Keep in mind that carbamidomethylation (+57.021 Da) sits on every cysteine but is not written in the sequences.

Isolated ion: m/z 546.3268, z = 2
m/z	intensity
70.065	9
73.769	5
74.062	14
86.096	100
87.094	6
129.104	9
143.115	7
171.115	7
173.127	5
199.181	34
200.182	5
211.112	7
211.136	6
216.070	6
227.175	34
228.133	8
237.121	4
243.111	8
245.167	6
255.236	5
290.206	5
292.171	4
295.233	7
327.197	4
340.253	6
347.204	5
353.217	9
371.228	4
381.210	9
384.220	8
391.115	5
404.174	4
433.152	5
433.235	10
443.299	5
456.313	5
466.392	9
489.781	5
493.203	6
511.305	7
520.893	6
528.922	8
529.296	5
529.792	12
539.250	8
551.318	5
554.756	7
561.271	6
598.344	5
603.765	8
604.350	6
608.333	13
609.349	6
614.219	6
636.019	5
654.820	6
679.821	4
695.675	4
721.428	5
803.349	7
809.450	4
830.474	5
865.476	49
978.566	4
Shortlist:
* LLGSLGGIFSK	almost certain, 99%
Calculated mass: 1090.6386 Da; Precursor error: +0.4 ppm; Bond coverage: 6 of 10; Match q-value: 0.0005; Protein match: SNAP25-like protein (L484_015252, W9RUV3); Precursor neutral mass: 1090.639 Da; Residues whose order the peaks leave open: G3-S4, G7-I8, F9-K11
Annotated peaks: y(3) = 381.21 | y(5) = 551.32 | y(6) = 608.33 | y(7) = 721.43 | y(9) = 865.48 | y(9) 2+ = 433.24 | y(10) = 978.57 | y(10) 2+ = 489.78 | b(2) = 227.18 | b(4) = 371.23 | b(4)-H2O = 353.22 | a(2) = 199.18 | int(LGG) = 228.13 | L/I immonium = 86.10

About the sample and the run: Derived from Morus alba. Conditions of this sample: material: suspension culture cells; extract: total protein, phenol extraction, tryptic digest; treatment: control (unelicited); time: 72 h. The sample was digested using trypsin. Acquired on 6550 iFunnel Q-TOF LC/MS with CID.